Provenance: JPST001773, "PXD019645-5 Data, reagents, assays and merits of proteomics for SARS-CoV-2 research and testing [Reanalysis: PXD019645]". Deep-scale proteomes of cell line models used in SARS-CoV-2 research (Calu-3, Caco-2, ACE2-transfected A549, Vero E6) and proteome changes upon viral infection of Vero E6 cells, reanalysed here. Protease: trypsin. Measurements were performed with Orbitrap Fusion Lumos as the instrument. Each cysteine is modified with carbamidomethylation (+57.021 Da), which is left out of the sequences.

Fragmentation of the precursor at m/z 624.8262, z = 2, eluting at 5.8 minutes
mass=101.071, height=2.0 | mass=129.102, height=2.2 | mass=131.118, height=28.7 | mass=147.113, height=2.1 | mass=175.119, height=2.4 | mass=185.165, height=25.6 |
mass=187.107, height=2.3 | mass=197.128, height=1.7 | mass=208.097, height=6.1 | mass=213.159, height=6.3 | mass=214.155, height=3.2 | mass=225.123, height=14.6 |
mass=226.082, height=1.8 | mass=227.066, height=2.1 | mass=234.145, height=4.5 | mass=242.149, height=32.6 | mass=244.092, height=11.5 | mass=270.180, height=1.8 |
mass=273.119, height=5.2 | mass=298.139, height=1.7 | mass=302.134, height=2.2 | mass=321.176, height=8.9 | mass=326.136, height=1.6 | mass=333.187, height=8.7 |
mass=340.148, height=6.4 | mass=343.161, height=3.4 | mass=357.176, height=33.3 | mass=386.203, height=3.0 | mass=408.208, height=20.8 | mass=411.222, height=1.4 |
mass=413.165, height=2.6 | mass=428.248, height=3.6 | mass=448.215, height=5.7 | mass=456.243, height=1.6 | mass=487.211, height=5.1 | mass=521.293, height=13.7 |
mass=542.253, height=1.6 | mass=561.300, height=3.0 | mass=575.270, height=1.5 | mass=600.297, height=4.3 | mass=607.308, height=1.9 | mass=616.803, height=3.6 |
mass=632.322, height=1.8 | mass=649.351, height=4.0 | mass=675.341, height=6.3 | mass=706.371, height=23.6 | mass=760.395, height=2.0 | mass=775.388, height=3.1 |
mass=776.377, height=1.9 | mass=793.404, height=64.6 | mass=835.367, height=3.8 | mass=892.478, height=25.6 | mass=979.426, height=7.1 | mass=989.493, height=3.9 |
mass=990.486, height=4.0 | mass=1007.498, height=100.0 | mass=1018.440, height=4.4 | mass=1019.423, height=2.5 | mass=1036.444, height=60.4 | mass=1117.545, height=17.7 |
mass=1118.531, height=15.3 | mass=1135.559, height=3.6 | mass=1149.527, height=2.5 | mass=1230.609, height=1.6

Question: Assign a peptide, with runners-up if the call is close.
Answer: LQDVSGQLSSSK
P(correct): 99%

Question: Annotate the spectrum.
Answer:
m/z 101.071: imm(Q)
m/z 129.102: y1-H2O
m/z 147.113: y1
m/z 187.107: internal VS
m/z 214.155: a2
m/z 225.123: b2-NH3
m/z 234.145: y2
m/z 242.149: b2
m/z 244.092: internal QD
m/z 273.119: internal SGQ
m/z 302.134: internal DVS
m/z 321.176: y3
m/z 340.148: b3-NH3
m/z 343.161: internal QDV
m/z 357.176: b3
m/z 386.203: internal SGQL
m/z 408.208: y4
m/z 428.248: a4
m/z 456.243: b4
m/z 521.293: y5
m/z 600.297: b6
m/z 632.322: y6-NH3
m/z 649.351: y6
m/z 706.371: y7
m/z 775.388: y8-H2O
m/z 776.377: y8-NH3
m/z 793.404: y8
m/z 892.478: y9
m/z 989.493: y10-H2O
m/z 1007.498: y10
m/z 1117.545: y11-H2O
m/z 1118.531: y11-NH3
m/z 1135.559: y11

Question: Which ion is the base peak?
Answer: m/z 1007.498: y10, the last 10 residues (DVSGQLSSSK), charge 1+.

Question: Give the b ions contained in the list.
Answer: b2, b3, b4 and b6.

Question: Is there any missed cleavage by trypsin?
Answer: Missed sites: 0.

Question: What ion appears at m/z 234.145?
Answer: At m/z 234.145: y2, corresponding to the last 2 residues (SK), charge 1+.